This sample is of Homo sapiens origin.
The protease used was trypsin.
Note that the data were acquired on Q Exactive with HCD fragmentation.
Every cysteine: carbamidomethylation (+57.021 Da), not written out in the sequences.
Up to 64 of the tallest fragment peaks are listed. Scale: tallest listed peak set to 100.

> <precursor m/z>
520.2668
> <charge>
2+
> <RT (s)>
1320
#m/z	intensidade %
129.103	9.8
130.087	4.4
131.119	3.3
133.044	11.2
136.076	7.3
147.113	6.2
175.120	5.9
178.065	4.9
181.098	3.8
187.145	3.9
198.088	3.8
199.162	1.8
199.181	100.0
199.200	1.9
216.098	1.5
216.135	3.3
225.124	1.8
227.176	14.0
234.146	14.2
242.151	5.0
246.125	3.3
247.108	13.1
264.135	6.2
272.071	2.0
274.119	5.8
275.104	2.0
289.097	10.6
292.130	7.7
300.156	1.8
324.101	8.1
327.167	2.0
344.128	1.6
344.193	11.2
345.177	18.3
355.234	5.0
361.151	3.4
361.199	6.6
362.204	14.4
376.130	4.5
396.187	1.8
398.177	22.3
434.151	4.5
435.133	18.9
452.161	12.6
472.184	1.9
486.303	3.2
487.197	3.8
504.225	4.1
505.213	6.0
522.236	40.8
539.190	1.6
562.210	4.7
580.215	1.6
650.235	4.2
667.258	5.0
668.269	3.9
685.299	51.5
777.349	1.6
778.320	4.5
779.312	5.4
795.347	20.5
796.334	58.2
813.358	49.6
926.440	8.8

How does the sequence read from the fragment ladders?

Charge 2+ and m/z 520.2668 put the neutral mass of the precursor at 1038.519 Da.

The y-ion series, read from the C-terminus, with a start of 19.018 (water plus a proton):
y1 147.113: +128.095 = K
y2 234.146: +87.033 = S
y3 362.204: +128.058 = Q
y4 522.236: +160.032 = C(+57.02)
y5 685.299: +163.063 = Y
y6 813.358: +128.059 = Q
y7 926.440: +113.082 = L/I
Final y -> MH+: 113.09 = L/I

b series, N-terminal residue first, counted from a proton (1.007):
b2 227.176: +226.169 = a gap consistent with L/I + L/I
b3 355.234: +128.058 = Q

Record: peptide LIQYCQSK, matched; mass 1038.517 Da, calculated. Telling L from I takes more than these masses.

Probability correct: 0.99
Peak assignments: 129.103: y1-18 | 130.087: y1-17 | 133.044: C(cam) immonium | 136.076: Y immonium | 147.113: y1 | 198.088: QS-18 internal | 199.181: a2 | 216.098: QS internal | 216.135: y2-18 | 227.176: b2 | 234.146: y2 | 242.151: IQ internal | 264.135: QY-28 internal | 289.097: CQ internal | 292.130: QY internal | 324.101: YC internal | 344.193: y3-18 | 345.177: y3-17 | 355.234: b3 | 362.204: y3 | 376.130: CQS internal | 398.177: y6-18^2 | 452.161: QYC internal | 504.225: y4-18 | 505.213: y4-17 | 522.236: y4 | 539.190: YCQS internal | 580.215: QYCQ internal | 668.269: y5-17 | 685.299: y5 | 795.347: y6-18 | 796.334: y6-17 | 813.358: y6 | 926.440: y7